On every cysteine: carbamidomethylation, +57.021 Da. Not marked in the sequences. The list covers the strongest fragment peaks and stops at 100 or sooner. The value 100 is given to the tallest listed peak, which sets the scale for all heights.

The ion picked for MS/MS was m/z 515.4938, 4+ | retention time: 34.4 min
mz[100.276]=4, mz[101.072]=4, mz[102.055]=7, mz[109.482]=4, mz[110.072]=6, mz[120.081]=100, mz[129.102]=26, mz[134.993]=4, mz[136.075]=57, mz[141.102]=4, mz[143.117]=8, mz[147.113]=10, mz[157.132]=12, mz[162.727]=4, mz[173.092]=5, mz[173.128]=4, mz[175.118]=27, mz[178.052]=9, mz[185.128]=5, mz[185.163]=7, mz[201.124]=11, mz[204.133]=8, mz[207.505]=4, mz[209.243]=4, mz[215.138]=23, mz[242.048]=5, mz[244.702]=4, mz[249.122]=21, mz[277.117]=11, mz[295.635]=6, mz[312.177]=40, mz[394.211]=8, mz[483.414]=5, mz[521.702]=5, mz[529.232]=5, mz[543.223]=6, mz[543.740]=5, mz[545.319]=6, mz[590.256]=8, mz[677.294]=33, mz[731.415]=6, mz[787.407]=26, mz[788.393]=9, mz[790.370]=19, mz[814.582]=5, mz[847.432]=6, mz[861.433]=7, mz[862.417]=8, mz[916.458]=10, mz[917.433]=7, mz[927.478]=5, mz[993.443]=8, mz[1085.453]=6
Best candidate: FENRPMM(+15.99)YIALSYDHR 0.55; FENRPM(+15.99)MYIALSYDHR 0.45
The peaks do not settle the modification site.
From protein: Dihydrolipoyllysine-residue succinyltransferase component of 2-oxoglutarate dehydrogenase complex (odhB, P16263)
Location: 374-389
Species: Bacillus subtilis
Assigned peaks under the best match: imm. E = 102.06 | imm. H = 110.07 | imm. F = 120.08 | imm. Y = 136.08 | int IA-CO = 157.13 | int LS-CO = 173.13 | y1 = 175.12 | int IA = 185.13 | int LS = 201.12 | a2 = 249.12 | b2 = 277.12 | y4^2+ = 295.64 | y2 = 312.18 | b8^2+ = 543.22 | y4 = 590.26 | y5 = 677.29 | y6 = 790.37 | y7 = 861.43 | b8 = 1085.45

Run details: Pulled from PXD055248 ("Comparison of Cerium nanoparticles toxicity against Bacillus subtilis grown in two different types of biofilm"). Source organism: Bacillus subtilis. Sample details: strain: NCIB3610. The proteins had been digested by trypsin. For these measurements the instrument was Q Exactive.